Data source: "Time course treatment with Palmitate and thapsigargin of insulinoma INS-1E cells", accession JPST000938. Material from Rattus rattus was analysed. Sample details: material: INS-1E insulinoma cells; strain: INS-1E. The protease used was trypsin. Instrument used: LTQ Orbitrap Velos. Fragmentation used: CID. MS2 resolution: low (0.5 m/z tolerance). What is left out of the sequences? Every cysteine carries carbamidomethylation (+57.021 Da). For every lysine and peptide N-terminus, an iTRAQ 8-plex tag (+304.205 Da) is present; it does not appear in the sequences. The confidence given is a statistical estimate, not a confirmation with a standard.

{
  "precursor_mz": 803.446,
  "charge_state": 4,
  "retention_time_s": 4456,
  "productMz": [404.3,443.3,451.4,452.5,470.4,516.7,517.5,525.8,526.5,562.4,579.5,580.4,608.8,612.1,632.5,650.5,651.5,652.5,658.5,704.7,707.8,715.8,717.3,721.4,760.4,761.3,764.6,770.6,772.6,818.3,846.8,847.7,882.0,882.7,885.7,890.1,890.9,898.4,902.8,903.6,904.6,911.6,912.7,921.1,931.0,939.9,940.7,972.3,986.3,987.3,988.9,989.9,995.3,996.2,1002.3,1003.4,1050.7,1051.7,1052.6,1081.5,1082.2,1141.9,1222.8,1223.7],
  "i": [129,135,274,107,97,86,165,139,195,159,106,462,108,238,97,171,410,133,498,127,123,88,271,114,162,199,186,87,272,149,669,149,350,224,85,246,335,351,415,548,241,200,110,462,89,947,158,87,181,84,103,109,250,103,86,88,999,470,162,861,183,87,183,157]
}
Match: VIDASIM(ox)PSVVSGNLNAPTIM(ox)IAEK
Reliability: near certain, 99%
Monoisotopic mass: 3209.7501 Da
Intensity explained: 63%
Neutral mass: 3209.755 Da
Residues the ladder does not order: A4-I6, P8-V10, N14-L15, N16-A17, P18-I20
Matched peaks: 451.4 -> y1; 580.4 -> y2; 651.5 -> y3; 764.6 -> y4; 911.6 -> y5; 1222.8 -> y8; 612.1 -> y8²⁺; 704.7 -> y10²⁺; 818.3 -> y12²⁺; 846.8 -> y13²⁺; 890.1 -> y14²⁺; 939.9 -> y15²⁺; 1081.5 -> y18²⁺; 404.3 -> b1; 517.5 -> b2; 632.5 -> b3; 903.6 -> b6; 1050.7 -> b7; 760.4 -> b12²⁺; 902.8 -> b15²⁺; 995.3 -> b17²⁺; 562.4 -> y2-H2O; 772.6 -> b5-H2O; 885.7 -> b6-H2O; 986.3 -> b17-H2O²⁺; 452.5 -> y1 iso1; 652.5 -> y3 iso1; 904.6 -> b6 iso1; 912.7 -> y5 iso1; 1051.7 -> b7 iso1; 1223.7 -> y8 iso1